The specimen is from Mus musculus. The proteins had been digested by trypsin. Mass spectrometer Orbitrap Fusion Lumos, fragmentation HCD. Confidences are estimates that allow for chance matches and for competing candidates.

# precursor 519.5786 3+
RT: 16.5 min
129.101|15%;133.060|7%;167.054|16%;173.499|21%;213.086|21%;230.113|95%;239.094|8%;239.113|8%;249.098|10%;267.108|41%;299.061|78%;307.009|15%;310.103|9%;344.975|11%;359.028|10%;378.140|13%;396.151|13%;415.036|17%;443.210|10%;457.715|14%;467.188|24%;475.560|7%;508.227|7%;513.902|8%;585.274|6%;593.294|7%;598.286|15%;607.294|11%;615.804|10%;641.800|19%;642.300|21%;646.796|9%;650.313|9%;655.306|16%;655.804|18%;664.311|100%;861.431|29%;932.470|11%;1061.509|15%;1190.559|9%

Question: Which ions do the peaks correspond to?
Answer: 133.06 y1 +N, 230.11 y2 +P, 267.11 b2 +HE, 396.15 b3 +E, 467.19 b4 +A, 457.72 b8 2+, 607.29 b11 2+ +PTT, 664.31 b12 2+ +N, 213.09 y2-NH3, 249.10 b2-H2O, 378.14 b3-H2O, 598.29 b11-H2O 2+, 655.31 b12-H2O 2+, 655.80 b12-NH3 2+, 239.11 a2, 513.90 prec-NH3 3+

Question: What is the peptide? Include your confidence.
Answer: HEEAPGHRPTTNPN
Confidence: 0.99
Competing matches: none in contention